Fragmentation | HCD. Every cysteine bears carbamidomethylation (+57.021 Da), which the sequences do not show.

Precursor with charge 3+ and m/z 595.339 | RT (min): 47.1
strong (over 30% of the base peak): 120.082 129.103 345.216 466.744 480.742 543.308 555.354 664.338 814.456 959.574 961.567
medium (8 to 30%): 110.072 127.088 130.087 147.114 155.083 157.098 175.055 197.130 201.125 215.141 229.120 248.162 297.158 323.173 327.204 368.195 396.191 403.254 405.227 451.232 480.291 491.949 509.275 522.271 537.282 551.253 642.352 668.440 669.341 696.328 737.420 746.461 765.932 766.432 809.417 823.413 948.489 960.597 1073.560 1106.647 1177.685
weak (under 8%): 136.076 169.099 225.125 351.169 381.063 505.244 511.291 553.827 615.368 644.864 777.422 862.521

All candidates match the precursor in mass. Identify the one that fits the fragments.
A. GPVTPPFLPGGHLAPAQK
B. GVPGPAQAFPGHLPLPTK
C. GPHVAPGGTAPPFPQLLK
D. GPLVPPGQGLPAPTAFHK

B. Matched b and y ions per candidate: 3 for A, 16 for B, 2 for C and 2 for D.

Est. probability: 99%
Assignments: 110.072 [Imm-H] | 120.082 [Imm-F] | 127.088 [int(PG-28)] | 129.103 [a(2)] | 130.087 [y(1)-17] | 147.114 [y(1)] | 155.083 [int(PG)] | 157.098 [b(2)] | 169.099 [int(PA)] | 197.130 [int(VP)] | 248.162 [y(2)] | 297.158 [int(PAQ)] | 323.173 [int(PGPA)] | 327.204 [y(3)-18] | 345.216 [y(3)] | 368.195 [int(PAQA)] | 403.254 [y(7)^2] | 405.227 [int(PGHL)] | 451.232 [int(PGPAQ)] | 480.291 [y(9)^2] | 522.271 [int(PGPAQA)] | 543.308 [y(16)^3] | 553.827 [y(10)^2] | 555.354 [y(5)] | 615.368 [int(PGHLPL)] | 644.864 [y(12)-17^2] | 668.440 [y(6)] | 737.420 [y(14)^2] | 765.932 [y(15)^2] | 766.432 [y(15)^2 13C] | 814.456 [y(16)^2] | 862.521 [y(8)] | 959.574 [y(9)] | 1106.647 [y(10)] | 1177.685 [y(11)]